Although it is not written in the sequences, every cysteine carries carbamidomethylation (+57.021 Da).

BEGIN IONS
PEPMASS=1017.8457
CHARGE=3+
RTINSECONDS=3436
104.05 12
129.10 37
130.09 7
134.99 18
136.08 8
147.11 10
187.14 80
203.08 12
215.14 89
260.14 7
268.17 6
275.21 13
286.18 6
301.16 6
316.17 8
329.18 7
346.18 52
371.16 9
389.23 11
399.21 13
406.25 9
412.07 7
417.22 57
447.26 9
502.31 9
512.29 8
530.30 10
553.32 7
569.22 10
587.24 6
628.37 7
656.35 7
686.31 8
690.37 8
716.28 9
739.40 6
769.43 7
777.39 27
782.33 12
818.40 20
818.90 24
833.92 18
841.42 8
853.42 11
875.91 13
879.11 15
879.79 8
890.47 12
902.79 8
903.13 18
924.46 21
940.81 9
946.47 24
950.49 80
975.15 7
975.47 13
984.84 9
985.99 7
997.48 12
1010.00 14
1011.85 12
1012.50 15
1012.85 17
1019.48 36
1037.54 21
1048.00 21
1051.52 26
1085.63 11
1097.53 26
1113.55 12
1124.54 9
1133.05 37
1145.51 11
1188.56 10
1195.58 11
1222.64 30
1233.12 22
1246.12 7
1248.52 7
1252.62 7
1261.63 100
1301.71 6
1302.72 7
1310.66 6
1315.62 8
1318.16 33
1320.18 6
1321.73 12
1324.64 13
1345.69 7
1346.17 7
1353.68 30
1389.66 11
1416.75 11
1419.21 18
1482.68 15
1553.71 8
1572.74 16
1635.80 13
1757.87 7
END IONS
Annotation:
1261.63  y22++
215.14  b2
950.49  y7
187.14  a2
417.22  b4
346.18  b3
129.10  y1-H2O
1133.05  y19++
1318.16  y23++
1353.68  y24++
1051.52  b20++
1097.53  y18++
818.90  y13++ isotope
946.47  y25+++
1233.12  y21++
1048.00  y17++
818.40  y13++
1419.21  y25++
903.13  y24+++ isotope
1635.80  y13
399.21  b4-H2O
875.91  y14++
275.21  y2
1011.85  precursor-H2O+++
104.05  immonium M
997.48  y16++
203.08  internal-MA
1416.75  b14
389.23  y3-NH3
530.30  b5
147.11  y1
406.25  y3
502.31  a5
1124.54  y19-NH3++
316.17  internal-LMA
512.29  b5-H2O
136.08  immonium Y
902.79  y24+++
1252.62  y22-H2O++
260.14  internal-MK
656.35  b7-H2O
553.32  y4
769.43  b8-H2O
130.09  y1-NH3
329.18  internal-ALGS
1302.72  b13 isotope
1301.71  b13
739.40  y5
Call: TLMALGSLAVTKN[+0.9840]DGHYRGDPNWFMKK - 0.99
Theoretical neutral mass: 3050.5106 Da
Explained intensity: 64%
Source protein: Transgelin (TAGLN, Q01995)
Position in protein: 129-155

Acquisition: The analysed material came from Homo sapiens. Recorded for this sample: run type: fraction series; material: ureter tissue; clinical group: healthy; extract: whole tissue protein extract, OFFGel isoelectric focusing prefractionation, tryptic digest; method: Q Exactive, 120 min reversed-phase gradient, DDA; fraction: OFFGel fraction 6. Digestion: trypsin. The fragments were produced by HCD.